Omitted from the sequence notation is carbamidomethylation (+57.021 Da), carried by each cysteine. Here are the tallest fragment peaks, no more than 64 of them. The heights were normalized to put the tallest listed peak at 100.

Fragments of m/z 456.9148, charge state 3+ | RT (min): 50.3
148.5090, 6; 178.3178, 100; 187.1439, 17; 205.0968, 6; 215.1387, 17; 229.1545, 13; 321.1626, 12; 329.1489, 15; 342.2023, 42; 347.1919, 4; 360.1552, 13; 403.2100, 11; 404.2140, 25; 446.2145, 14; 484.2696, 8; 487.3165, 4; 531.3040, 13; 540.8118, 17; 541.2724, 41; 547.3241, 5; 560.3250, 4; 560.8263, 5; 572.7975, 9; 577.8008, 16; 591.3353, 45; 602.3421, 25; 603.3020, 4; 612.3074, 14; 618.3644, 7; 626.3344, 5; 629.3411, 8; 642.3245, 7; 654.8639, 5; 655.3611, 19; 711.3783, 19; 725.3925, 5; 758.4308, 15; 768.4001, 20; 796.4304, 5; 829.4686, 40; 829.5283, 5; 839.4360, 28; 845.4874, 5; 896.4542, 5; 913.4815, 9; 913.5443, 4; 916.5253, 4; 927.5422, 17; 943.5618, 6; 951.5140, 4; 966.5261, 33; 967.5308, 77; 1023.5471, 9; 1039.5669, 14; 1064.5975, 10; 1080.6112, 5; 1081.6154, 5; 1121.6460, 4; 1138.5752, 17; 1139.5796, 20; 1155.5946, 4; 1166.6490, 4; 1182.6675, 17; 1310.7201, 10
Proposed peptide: TIDGHAVGAKLTW
Match confidence: very strong, 99%
Calculated mass: 1367.7197 Da
Bonds covered: 12 of 12
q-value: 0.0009
Protein match: IgGFc-binding protein (FCGBP, Q9Y6R7)
Protein positions: 371-383
Species: Homo sapiens
Neutral mass: 1367.723 Da
Order not fixed by the main ion series: none
Ions assigned:
148.5090, 6 ?; 178.3178, 100 ?; 187.1439, 17 a2+; 205.0968, 6 y1+; 215.1387, 17 b2+; 229.1545, 13 ?; 321.1626, 12 ?; 329.1489, 15 ?; 342.2023, 42 ?; 347.1919, 4 c3+; 360.1552, 13 ?; 403.2100, 11 z3+; 404.2140, 25 c4+; 446.2145, 14 ?; 484.2696, 8 c10++; 487.3165, 4 ?; 531.3040, 13 z4+; 540.8118, 17 c11++; 541.2724, 41 c5+; 547.3241, 5 y4+; 560.3250, 4 ?; 560.8263, 5 ?; 572.7975, 9 ?; 577.8008, 16 y11++; 591.3353, 45 c12++; 602.3421, 25 z5+; 603.3020, 4 ?; 612.3074, 14 c6+; 618.3644, 7 y5+; 626.3344, 5 z12++; 629.3411, 8 ?; 642.3245, 7 ?; 654.8639, 5 ?; 655.3611, 19 ?; 711.3783, 19 c7+; 725.3925, 5 ?; 758.4308, 15 z7+; 768.4001, 20 c8+; 796.4304, 5 ?; 829.4686, 40 z8+; 829.5283, 5 ?; 839.4360, 28 c9+; 845.4874, 5 y8+; 896.4542, 5 ?; 913.4815, 9 ?; 913.5443, 4 ?; 916.5253, 4 ?; 927.5422, 17 ?; 943.5618, 6 ?; 951.5140, 4 ?; 966.5261, 33 z9+; 967.5308, 77 c10+; 1023.5471, 9 z10+; 1039.5669, 14 y10+; 1064.5975, 10 ?; 1080.6112, 5 c11+; 1081.6154, 5 c11+ M+1; 1121.6460, 4 ?; 1138.5752, 17 z11+; 1139.5796, 20 z11+H+; 1155.5946, 4 ?; 1166.6490, 4 ?; 1182.6675, 17 ?; 1310.7201, 10 ?

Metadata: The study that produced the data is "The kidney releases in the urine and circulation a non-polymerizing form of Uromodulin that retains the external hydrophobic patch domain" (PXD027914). Species of origin: Homo sapiens. Recorded for this sample: method: Orbitrap Fusion Lumos, chymotrypsin digest, EThcD. The sample was digested using chymotrypsin. Spectra were acquired by EThcD fragmentation.